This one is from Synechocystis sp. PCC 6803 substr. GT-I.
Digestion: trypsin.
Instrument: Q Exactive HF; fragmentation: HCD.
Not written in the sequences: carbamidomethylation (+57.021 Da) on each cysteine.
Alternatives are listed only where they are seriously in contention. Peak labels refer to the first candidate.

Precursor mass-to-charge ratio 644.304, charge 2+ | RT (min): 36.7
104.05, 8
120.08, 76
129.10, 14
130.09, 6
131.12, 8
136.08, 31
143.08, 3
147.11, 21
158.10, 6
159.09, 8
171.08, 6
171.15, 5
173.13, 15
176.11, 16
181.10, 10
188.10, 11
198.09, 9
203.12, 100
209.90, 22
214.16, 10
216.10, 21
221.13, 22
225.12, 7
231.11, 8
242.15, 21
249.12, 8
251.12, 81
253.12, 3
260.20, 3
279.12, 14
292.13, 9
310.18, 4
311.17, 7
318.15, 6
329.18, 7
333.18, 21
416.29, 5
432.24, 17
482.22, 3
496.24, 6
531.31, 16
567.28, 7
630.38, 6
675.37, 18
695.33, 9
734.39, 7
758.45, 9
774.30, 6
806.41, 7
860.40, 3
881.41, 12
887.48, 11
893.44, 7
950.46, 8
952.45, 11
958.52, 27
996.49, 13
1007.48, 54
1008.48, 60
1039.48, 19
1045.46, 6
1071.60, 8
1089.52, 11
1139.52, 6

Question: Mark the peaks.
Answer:
- y(1) +K, 147.11
- y(3) +GE, 333.18
- y(4) +Y, 496.24
- y(5) +A, 567.28
- y(6) +Q, 695.33
- y(7) +W, 881.41
- y(8) +A, 952.45
- y(9) +S, 1039.48
- b(2) +FT, 249.12
- y(1)-18, 129.10
- y(1)-17, 130.09
- b(2)-18, 231.11
- b(3)-18, 318.15
- a(2), 221.13
- int(AYG), 292.13
- imm F, 120.08
- imm Y, 136.08
- imm W, 159.09

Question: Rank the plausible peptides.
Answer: {"FTSAWQAYGEK": "99%"}

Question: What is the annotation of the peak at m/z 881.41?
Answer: What appears at m/z 881.41 is y(7), namely the last 7 residues (WQAYGEK), charge 1+.

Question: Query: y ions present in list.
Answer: y1, y3, y4, y5, y6, y7, y8 and y9.